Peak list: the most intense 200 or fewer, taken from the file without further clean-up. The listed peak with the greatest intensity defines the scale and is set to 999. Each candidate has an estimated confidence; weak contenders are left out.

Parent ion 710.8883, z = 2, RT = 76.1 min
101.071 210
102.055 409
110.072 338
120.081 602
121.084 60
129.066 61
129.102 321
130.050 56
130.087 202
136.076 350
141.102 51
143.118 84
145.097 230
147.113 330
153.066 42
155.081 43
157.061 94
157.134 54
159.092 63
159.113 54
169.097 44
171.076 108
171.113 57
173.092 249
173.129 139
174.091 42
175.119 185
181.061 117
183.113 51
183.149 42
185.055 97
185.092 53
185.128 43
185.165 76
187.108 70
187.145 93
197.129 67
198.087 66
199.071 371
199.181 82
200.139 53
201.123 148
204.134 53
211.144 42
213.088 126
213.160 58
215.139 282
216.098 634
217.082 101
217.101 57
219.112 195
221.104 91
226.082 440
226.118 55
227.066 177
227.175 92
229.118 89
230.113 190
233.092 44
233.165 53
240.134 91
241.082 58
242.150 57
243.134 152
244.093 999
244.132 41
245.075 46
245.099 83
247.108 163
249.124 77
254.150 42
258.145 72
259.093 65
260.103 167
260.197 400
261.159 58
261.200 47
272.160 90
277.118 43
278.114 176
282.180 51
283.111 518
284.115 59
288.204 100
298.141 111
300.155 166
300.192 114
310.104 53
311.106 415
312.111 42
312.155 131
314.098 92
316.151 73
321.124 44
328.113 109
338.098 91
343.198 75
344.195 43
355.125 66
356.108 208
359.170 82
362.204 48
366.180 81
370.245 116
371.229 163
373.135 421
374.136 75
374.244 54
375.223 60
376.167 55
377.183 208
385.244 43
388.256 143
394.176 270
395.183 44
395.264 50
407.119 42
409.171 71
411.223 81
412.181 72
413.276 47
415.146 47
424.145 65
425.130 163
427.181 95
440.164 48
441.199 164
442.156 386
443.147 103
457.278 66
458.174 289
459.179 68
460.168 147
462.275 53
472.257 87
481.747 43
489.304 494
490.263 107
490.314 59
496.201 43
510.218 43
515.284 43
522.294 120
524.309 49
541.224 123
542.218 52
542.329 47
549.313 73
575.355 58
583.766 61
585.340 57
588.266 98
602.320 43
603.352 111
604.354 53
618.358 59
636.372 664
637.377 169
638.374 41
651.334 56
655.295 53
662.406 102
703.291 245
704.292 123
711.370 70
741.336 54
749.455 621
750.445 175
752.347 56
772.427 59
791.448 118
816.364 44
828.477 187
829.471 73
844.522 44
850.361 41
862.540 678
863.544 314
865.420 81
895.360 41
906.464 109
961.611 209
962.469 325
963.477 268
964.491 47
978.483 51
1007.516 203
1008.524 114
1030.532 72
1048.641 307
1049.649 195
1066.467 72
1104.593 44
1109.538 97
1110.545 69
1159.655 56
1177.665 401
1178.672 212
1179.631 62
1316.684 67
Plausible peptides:
* NEESVLLFTQIK [99%]
Chemical formula: C64H105N15O21 | Precursor mass error: +0.8 ppm | Bond coverage: 10 of 11 | Source protein: Centromere protein C (CENPC, Q03188) | Protein positions: 931-942 | Species: Homo sapiens | Order taken from the database: N1-E2
Fragment annotation: 244.093 = b2+, 862.540 = y7+, 636.372 = y5+, 216.098 = a2+, 749.455 = y6+, 120.081 = F immonium, 489.304 = y4+, 226.082 = b2-H2O+, 373.135 = b3+, 102.055 = E immonium, 260.197 = y2+, 442.156 = b4-H2O+, 199.071 = ES-H2O internal, 147.113 = y1+, 129.102 = y1-H2O+, 863.544 = y7+ M+1, 1048.641 = y9+, 101.071 = Q immonium, 961.611 = y8+, 356.108 = b3-NH3+, 377.183 = FTQ internal, 130.087 = y1-NH3+, 1049.649 = y9+ M+1, 230.113 = TQ internal, 227.066 = b2-NH3+, 637.377 = y5+ M+1, 371.229 = y3-NH3+, 460.168 = b4+, 388.256 = y3+, 541.224 = b5-H2O+, 370.245 = y3-H2O+, 300.192 = SVL internal, 298.141 = ESV-H2O internal, 490.263 = LFTQ internal, 217.082 = ES internal, 227.175 = LL internal, 245.099 = b2+ M+1, 359.170 = FTQ-H2O internal, 199.181 = LL-CO internal, 249.124 = FT internal, 185.165 = VL-CO internal, 343.198 = TQI internal, 374.136 = b3+ M+1, 316.151 = ESV internal, 187.108 = SV internal, 355.125 = b3-H2O+, 259.093 = EE internal, 121.084 = F immonium M+1, 618.358 = y5-H2O+, 213.160 = VL internal, 261.159 = LF internal, 241.082 = EE-H2O internal, 242.150 = QI internal, 217.101 = a2+ M+1, 159.113 = SV-CO internal, 374.244 = LLF internal, 655.295 = b6-NH3+, 233.165 = LF-CO internal, 282.180 = SVL-H2O internal, 413.276 = SVLL internal, 261.200 = y2+ M+1, 169.097 = SV-H2O internal, 844.522 = y7-H2O+
Probable co-eluting peptide: M(+15.99)YFPDVEFDIK, 2+, precursor 710.33. Ions: 311.106 = b2+, 375.223 = y3+, 458.174 = b3+, 522.294 = y4+, 651.334 = y5+

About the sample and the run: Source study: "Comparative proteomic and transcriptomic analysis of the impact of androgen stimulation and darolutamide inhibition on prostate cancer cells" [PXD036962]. Taxonomy: Homo sapiens. Sample conditions: strain: VCaP; material: prostate cancer cell line. Protein digestion was performed with trypsin. Spectra were recorded on Q Exactive Plus using HCD fragmentation.